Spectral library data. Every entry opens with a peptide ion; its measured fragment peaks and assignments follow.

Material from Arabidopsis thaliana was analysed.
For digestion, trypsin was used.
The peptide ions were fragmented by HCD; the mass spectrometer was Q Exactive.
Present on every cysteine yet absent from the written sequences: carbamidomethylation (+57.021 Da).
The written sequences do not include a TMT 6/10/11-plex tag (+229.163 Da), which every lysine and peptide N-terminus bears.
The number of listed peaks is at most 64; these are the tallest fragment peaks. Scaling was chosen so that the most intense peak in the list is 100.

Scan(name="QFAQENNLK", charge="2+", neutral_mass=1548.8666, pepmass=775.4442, mz=np.array([110.072, 136.077, 160.015, 173.150, 175.121, 175.157, 176.161, 186.156, 188.161, 226.703, 226.735, 230.171, 230.199, 248.183, 270.874, 301.246, 315.262, 329.240, 330.239, 343.256, 345.200, 349.248, 358.233, 376.276, 442.330, 457.245, 474.270, 477.312, 505.308, 576.341, 592.332, 603.411, 649.352, 673.374, 704.402, 717.455, 743.461, 743.941, 744.934, 758.423, 766.930, 767.433, 768.940, 833.453, 846.493, 875.485, 974.567, 1061.546, 1062.523, 1073.591, 1076.557, 1144.623, 1174.582, 1192.637, 1193.659, 1194.685, 1330.752, 1375.726, 1379.730, 1391.755, 1392.759, 1393.750, 1394.731]), rel_int=np.array([6, 4, 3, 6, 12, 5, 7, 4, 7, 12, 15, 100, 7, 6, 3, 7, 8, 11, 14, 7, 8, 5, 23, 22, 6, 6, 59, 4, 8, 9, 4, 6, 5, 5, 8, 7, 5, 33, 6, 12, 8, 9, 6, 6, 4, 5, 4, 5, 7, 5, 16, 7, 5, 7, 7, 4, 8, 7, 6, 6, 16, 18, 20]), ion=["", "", "", "", "", "", "", "", "", "", "", "cleaved tag", "", "", "", "", "", "", "a1", "", "", "", "b1", "y1", "", "", "", "a2", "b2", "b3", "", "y3", "", "", "b4", "y4", "", "", "", "", "precursor-NH3++", "precursor-NH3++ isotope", "", "b5", "y5", "", "y6", "b7", "", "", "", "", "b8", "y8", "y8 isotope", "", "", "", "", "", "", "", ""])
Match confidence: 0.99